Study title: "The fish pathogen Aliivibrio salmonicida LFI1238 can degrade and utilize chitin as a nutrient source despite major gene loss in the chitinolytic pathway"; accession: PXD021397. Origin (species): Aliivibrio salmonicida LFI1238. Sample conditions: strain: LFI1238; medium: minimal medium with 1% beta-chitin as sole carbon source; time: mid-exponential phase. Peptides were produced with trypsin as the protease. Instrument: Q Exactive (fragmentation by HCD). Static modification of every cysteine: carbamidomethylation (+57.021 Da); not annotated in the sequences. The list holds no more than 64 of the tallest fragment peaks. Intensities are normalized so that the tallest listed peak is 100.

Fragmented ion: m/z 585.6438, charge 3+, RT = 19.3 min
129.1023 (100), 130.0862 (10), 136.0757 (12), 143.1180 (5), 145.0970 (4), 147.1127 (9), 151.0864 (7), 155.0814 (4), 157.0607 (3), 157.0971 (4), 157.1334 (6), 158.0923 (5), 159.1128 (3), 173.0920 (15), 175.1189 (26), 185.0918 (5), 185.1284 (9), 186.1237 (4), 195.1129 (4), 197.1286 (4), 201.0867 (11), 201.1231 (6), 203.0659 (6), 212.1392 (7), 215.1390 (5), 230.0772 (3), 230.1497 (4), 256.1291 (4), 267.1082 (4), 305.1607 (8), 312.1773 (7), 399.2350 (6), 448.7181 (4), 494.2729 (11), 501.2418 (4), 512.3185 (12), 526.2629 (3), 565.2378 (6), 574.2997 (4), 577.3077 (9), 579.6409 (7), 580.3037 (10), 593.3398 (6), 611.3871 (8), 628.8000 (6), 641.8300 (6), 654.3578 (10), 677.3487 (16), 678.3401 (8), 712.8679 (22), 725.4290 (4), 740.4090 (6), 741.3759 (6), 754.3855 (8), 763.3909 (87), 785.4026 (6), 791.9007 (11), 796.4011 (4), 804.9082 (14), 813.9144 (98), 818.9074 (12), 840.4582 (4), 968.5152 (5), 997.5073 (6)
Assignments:
145.0970,internal TA-CO
155.0814,internal TA-H2O
157.0971,b3-H2O++
158.0923,y1-NH3
173.0920,internal TA
175.1189,y1
201.0867,internal AE
201.1231,internal VT
212.1392,b2-H2O
230.1497,b2
305.1607,y2-NH3
494.2729,y4
577.3077,y9++
579.6409,precursor-H2O+++
593.3398,y5
641.8300,y10++
677.3487,y11++
712.8679,y12++
740.4090,y6
754.3855,y13-H2O++
763.3909,y13++
804.9082,y14-H2O++
813.9144,y14++
997.5073,y8
Suggested sequence: KTTAAEREQFVTAFR
Chance of being right: 99%
Modifications: none
Share of listed intensity explained: 53%
Backbone bonds with an ion: 11 of 14
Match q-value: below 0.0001
Protein: Toluene tolerance protein Ttg2 (VSAL_I0508, B6EMB2)
Position in protein: 86-100
Observed mass: 1753.910 Da
Order not shown by the fragments: E8-Q9, T12-F14